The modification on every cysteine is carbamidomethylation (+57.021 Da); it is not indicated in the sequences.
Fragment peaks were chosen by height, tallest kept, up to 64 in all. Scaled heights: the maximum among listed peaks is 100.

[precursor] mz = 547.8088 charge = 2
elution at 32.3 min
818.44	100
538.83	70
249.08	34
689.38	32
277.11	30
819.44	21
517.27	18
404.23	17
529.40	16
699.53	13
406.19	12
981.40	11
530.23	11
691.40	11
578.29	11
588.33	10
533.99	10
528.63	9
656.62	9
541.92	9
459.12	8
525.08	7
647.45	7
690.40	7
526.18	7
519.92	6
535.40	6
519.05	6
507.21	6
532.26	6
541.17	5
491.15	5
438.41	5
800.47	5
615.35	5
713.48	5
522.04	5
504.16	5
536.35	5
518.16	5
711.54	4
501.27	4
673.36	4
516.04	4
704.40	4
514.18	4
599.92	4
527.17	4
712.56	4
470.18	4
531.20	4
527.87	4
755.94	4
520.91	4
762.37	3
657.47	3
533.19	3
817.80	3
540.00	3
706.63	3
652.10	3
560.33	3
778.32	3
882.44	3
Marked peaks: a2 249.08, b2 277.11, y4 404.23, b3 406.19, b4 507.21, y5 517.27, y5 13C 518.16, p-H2O^2 538.83, b5-H2O 560.33, b5 578.29, y6 588.33, b6-H2O 673.36, y7 689.38, y7 13C 690.40, b6 691.40, b7 778.32, y8-H2O 800.47, y8 818.44, y8 13C 819.44, y9 981.40
Assignment: IYETAISLGK
Certainty: high, 99%
Theoretical neutral mass: 1093.6019 Da | Precursor mass error: +1.0 ppm | Explained intensity: 62% | Cleavages seen: 7 of 9 | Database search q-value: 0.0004 | Precursor neutral mass: 1093.603 Da | Specificity: one end was not made by the enzyme | Order taken from the database: L8-K10

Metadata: Experimental condition: run type: standard; material: synthetic tryptic peptide pool. The instrument in this experiment was Orbitrap Fusion ETD; ions were fragmented by CID. Expect fragment mass errors of up to 0.5 m/z. The peptides are synthetic standards.